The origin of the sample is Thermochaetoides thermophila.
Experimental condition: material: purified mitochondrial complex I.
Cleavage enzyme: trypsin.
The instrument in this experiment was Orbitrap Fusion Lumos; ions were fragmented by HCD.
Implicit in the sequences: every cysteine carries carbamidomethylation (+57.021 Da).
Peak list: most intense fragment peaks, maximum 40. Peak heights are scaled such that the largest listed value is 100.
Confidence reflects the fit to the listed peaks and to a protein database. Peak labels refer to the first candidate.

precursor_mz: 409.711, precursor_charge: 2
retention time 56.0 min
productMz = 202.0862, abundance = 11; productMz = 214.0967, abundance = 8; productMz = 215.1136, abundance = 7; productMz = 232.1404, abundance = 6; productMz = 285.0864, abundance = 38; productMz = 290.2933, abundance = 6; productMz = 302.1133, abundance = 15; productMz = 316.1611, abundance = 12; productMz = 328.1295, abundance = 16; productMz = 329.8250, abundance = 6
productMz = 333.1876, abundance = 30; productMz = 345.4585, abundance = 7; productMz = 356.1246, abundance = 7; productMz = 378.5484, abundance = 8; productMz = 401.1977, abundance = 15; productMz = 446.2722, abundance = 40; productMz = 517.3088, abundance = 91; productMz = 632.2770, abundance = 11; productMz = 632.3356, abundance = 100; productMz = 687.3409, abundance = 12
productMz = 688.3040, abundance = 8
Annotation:
232.1404,y2+ +GR
333.1876,y3+ +T
446.2722,y4+ +L
517.3088,y5+ +A
632.3356,y6+ +D
302.1133,b2+ +WD
215.1136,y2-NH3+
316.1611,y3-NH3+
401.1977,precursor-NH3++
Likeliest peptide: WDALTGR, uncertain; WDAITGR, uncertain
Mass alone cannot separate the I and L versions.
Precursor neutral mass: 817.407 Da